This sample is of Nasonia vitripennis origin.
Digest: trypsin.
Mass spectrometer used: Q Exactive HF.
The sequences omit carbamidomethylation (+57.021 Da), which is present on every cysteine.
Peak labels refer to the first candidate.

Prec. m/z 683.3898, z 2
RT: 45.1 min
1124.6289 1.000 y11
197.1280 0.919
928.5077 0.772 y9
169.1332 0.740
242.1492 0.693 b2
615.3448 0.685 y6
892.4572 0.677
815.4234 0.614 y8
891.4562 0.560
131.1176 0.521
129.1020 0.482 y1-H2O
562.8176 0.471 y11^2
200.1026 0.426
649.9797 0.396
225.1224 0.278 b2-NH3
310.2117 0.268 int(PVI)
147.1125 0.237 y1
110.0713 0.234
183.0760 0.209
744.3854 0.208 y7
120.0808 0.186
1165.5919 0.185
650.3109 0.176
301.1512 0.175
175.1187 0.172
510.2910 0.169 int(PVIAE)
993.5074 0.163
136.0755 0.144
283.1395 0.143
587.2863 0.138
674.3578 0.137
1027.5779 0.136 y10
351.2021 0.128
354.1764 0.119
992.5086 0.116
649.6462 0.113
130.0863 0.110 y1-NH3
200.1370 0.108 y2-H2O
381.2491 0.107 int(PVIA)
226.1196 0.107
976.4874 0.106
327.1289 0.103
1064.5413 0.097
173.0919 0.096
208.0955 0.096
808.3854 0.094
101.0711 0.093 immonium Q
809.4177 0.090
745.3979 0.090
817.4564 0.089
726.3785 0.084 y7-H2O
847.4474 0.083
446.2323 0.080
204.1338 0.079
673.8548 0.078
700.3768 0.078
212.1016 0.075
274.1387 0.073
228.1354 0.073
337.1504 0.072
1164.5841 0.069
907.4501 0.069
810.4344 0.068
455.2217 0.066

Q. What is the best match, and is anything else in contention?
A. LQPVIAEPNSVAK (99%)
Probable co-eluting peptide: AQTATPGGDTIFGK, charge 2, m/z 682.35; its peaks: b2 200.1026, y2 204.1338, b3 301.1512, y3 351.2021, y9 891.4562, y10 992.5086, y12 1164.5841